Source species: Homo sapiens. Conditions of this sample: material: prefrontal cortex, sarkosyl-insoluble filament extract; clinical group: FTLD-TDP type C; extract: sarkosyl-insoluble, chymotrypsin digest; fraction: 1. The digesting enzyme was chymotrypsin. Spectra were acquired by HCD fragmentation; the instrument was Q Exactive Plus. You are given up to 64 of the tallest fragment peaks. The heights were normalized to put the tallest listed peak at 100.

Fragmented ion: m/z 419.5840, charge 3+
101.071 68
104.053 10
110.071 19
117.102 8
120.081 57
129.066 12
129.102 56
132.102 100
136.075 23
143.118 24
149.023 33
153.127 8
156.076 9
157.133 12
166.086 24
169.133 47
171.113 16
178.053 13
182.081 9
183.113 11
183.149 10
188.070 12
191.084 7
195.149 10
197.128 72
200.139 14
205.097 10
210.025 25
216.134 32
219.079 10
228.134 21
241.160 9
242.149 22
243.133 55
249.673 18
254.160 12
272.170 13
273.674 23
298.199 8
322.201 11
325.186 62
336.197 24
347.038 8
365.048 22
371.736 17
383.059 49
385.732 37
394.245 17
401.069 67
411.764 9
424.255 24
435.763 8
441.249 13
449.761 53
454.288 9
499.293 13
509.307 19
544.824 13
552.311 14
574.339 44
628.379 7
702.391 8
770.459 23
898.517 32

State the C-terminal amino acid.
It is leucine or isoleucine (L/I).

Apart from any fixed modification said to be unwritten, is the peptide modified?
No reportable modification.

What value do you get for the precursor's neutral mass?
1255.730 Da, the result of (m/z minus 1.00728) times 3.

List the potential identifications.
KKSMVPVQVQL (99%)

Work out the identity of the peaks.
y1+ at 132.102, b2++ at 129.102, b5+ at 574.339, b6++ at 336.197, b7+ at 770.459, b7++ at 385.732, b8+ at 898.517, b8++ at 449.761, b9++ at 499.293, y2-H2O+ at 242.149, y2-NH3+ at 243.133, b8-NH3++ at 441.249, int. PVQ at 325.186, int. VPVQ at 424.255, int. PVQVQ at 552.311, immonium Q at 101.071, immonium M at 104.053

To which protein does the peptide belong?
Regulator of chromosome condensation (RCC1, P18754), residues 160 to 170.

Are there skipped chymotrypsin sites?
The peptide contains none.

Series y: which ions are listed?
y1.